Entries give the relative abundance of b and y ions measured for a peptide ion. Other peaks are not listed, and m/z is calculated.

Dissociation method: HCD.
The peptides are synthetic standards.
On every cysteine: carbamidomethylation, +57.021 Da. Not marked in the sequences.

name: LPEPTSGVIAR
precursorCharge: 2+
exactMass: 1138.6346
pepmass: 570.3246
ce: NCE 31
moz: [175.119,211.144,246.156,340.187,352.208,359.240,400.735,458.309,465.256,513.783,515.330,602.362,703.410,800.462,929.505,1026.558]
intensity: [30,190,30,190,10,50,450,20,20,340,80,120,90,999,240,60]
annotation: ["y1","b2","y2","b3","y7++","y3","y8++","y4","y9++","y10++","y5","y6","y7","y8","y9","y10"]

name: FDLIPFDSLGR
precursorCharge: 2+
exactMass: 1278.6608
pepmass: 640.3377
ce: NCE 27
moz: [263.103,376.187,396.206,432.257,452.748,489.271,547.283,694.352,791.405,904.489,1017.573]
intensity: [120,480,90,30,20,50,10,20,999,40,20]
annotation: ["b2","b3","y7++","y4","y8++","b4","y5","y6","y7","y8","y9"]

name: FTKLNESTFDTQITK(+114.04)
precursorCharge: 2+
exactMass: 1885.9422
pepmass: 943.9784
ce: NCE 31
moz: [249.123,261.156,362.203,377.218,475.287,490.302,592.285,603.346,604.345,642.309,642.809,704.394,706.838,733.388,813.904,819.421,820.420,921.468,966.489,1067.537,1068.536,1154.569,1183.563,1283.611,1284.611,1397.654,1412.669,1510.738,1525.753]
intensity: [50,509,999,60,190,150,20,30,50,10,20,70,10,80,20,40,80,30,20,30,60,40,90,40,60,40,80,20,60]
annotation: ["b2","y1","y2","b3","y3","b4","b10++","y4","b5","y10++","b11++","y5","b12++","b6","b14++","y6","b7","b8","y7","y8","b9","y9","b10","y10","b11","y11","b12","y12","b13"]

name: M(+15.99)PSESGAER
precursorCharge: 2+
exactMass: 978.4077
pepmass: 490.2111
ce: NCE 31
moz: [175.119,245.095,260.130,304.162,332.127,375.199,416.693,432.220,461.170,519.252,648.295,735.327,832.380]
intensity: [240,440,60,190,70,120,490,509,20,839,460,999,629]
annotation: ["y1","b2","y5++","y2","b3","y3","y8++","y4","b4","y5","y6","y7","y8"]

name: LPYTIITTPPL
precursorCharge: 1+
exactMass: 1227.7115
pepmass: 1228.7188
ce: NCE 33
moz: [229.155,326.207,374.207,475.255,588.339,701.423,802.471]
intensity: [210,999,120,869,989,360,110]
annotation: ["y2","y3","b3","b4","b5","b6","b7"]

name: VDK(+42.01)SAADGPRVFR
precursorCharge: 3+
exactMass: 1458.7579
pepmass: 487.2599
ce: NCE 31
moz: [175.119,215.103,322.187,366.219,385.208,421.256,423.733,459.251,494.770,538.286,543.277,623.339,680.852,731.431]
intensity: [60,70,10,999,60,20,20,80,270,969,20,629,879,70]
annotation: ["y1","b2","y2","y6++","b3","y3","y7++","y8++","y9++","y10++","b5","y11++","y12++","y6"]

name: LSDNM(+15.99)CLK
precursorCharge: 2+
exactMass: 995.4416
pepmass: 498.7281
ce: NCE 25
moz: [147.113,201.123,260.197,316.150,398.670,420.228,442.186,567.263,577.229,681.306,737.259,796.333,850.343,883.365]
intensity: [130,310,30,30,60,60,190,60,10,180,20,749,40,999]
annotation: ["y1","b2","y2","b3","y6++","y3","y7++","y4","b5","y5","b6","y6","b7","y7"]

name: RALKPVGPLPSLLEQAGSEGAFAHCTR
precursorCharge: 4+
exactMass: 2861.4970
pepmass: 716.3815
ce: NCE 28
moz: [175.119,276.167,283.692,287.132,322.650,333.227,341.230,361.737,396.185,410.264,436.197,448.290,460.214,466.806,469.325,491.305,515.332,524.735,557.670,558.848,568.251,573.256,576.677,596.762,615.390,632.280,644.293,665.446,667.709,671.932,696.310,722.467,733.360,736.453,760.831,791.362,800.483,817.373,836.001,862.399,864.512,873.915,908.028,917.431,919.420,932.604,965.957,1001.060,1022.499,1036.579,1048.463,1099.537,1135.495,1192.516,1263.553,1391.612,1520.655]
intensity: [182,91,45,182,91,136,136,91,136,91,318,45,272,999,227,91,91,91,136,136,136,545,45,318,772,318,908,227,45,772,227,272,91,636,272,454,363,272,182,182,136,136,45,182,500,409,999,91,45,91,227,91,136,363,182,45,45]
annotation: ["y1","y2","b5++","y4++","y5++","b6++","b3","b7++","y6++","b8++","y3","b13+++","y8++","b9++","b4","b14+++","b10++","y9++","b16+++","b11++","y10++","y4","b17+++","y11++","b12++","y12++","y5","b6","b20+++","b13++","y13++","b7","y21+++","b14++","y14++","y6","b15++","y15++","b16++","y7","b17++","y16++","b18++","y17++","y8","b9","y18++","b20++","y19++","b21++","y9","y21++","y10","y11","y12","y13","y14"]

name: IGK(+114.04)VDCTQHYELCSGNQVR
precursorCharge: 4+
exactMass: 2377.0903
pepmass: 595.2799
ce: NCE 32
moz: [171.113,175.119,274.187,402.246,410.690,413.251,482.554,512.319,516.289,573.310,577.275,627.346,658.806,660.342,723.328,779.870,820.373,859.885]
intensity: [80,230,150,190,70,220,50,60,320,589,140,90,150,999,759,290,210,70]
annotation: ["b2","y1","y2","y3","y7++","b3","b11+++","b4","y4","y5","b9++","b5","b10++","y6","b11++","b12++","y7","b13++"]

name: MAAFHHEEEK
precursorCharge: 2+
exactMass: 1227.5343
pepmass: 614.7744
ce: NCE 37
moz: [147.113,203.085,274.122,276.155,404.683,405.198,412.679,421.190,477.200,478.217,513.736,534.241,541.722,549.254,558.249,671.299,695.308,808.358,824.351,953.393,955.427,1026.464,1082.436,1097.501]
intensity: [370,969,639,270,330,170,30,30,30,190,220,230,30,280,190,999,110,529,140,140,250,300,90,200]
annotation: ["y1","b2","b3","y2","y6++","y3","b7++","b4","b8++","y7++","y8++","y4","b9++","y9++","b5","y5","b6","y6","b7","b8","y7","y8","b9","y9"]

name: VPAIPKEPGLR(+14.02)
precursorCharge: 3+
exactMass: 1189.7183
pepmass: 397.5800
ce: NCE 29
moz: [189.135,197.128,228.650,268.166,302.219,357.219,359.240,381.250,405.745,456.293,462.287,497.806,546.332,585.336,713.430,810.483,994.604]
intensity: [90,60,480,60,30,50,210,20,779,999,130,80,210,240,90,679,20]
annotation: ["y1","b2","y4++","b3","y2","y6++","y3","b4","y7++","y4","y8++","y9++","y10++","y5","y6","y7","y9"]

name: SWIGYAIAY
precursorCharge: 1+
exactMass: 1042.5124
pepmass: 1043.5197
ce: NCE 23
moz: [253.118,274.119,366.202,387.203,437.239,444.224,600.303,607.287,657.324,678.325,770.408,791.409,862.446]
intensity: [30,60,30,50,40,90,50,230,110,999,160,809,549]
annotation: ["y2","b2","y3","b3","y4","b4","y5","b5","y6","b6","y7","b7","b8"]

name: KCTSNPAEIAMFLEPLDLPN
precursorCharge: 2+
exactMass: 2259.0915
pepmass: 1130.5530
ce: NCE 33
moz: [133.061,230.114,343.198,536.758,591.255,602.278,668.361,675.813,759.345,888.388,1001.472,1072.509,1203.550,1350.618,1463.702,1592.745]
intensity: [36,999,178,226,107,83,262,59,59,190,202,202,166,71,48,48]
annotation: ["y1","y2","y3","b10++","b5","b11++","y6","b12++","b7","b8","b9","b10","b11","b12","b13","b14"]